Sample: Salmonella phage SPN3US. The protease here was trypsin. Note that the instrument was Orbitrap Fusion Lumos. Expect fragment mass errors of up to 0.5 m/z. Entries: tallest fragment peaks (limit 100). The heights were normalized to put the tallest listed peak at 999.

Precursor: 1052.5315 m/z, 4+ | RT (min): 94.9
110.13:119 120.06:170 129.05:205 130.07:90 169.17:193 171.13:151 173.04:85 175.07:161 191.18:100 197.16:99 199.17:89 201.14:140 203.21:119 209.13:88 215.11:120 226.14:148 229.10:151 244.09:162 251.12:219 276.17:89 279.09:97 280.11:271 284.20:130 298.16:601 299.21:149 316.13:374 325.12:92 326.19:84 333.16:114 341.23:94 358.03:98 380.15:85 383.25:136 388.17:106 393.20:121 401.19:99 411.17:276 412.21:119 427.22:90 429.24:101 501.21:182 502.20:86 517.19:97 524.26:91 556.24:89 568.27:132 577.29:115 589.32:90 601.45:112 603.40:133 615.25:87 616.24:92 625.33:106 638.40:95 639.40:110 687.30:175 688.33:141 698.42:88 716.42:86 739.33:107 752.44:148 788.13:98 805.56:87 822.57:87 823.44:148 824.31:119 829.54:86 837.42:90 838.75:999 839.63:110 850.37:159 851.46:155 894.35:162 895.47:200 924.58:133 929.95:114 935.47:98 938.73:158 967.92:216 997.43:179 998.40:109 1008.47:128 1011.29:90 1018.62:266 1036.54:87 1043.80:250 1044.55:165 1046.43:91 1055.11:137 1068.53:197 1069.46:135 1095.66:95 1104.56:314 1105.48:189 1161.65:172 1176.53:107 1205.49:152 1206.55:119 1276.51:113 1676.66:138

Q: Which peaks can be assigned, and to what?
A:
* 110.13 = H immonium
* 120.06 = F immonium
* 175.07 = y1
* 251.12 = a2
* 279.09 = b2
* 316.13 = y5++
* 388.17 = y3
* 517.19 = y4
* 603.40 = y10++
* 625.33 = b5
* 687.30 = y6
* 838.75 = y16++ or b24-H2O+++
* 850.37 = y7
* 924.58 = y18++
* 967.92 = y19++
* 997.43 = y8
* 998.40 = y8 M+1
* 1018.62 = y20++
* 1068.53 = y9
* 1069.46 = y9 M+1
* 1104.56 = y22++
* 1176.53 = b10
* 1205.49 = y10 or a11
* 1276.51 = y11

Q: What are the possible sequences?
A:
1) FMAQM[Oxidation]LTHISGDKPVTILTATSGDTGAAVAHAFYGLENVR [good, 95%]

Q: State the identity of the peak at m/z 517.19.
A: At m/z 517.19 the ion is y4, which denotes the last 4 residues (ENVR), charge 1+.

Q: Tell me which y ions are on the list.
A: y1, y3, y4, y5, y6, y7, y8, y9, y10, y11, y18, y19, y20 and y22.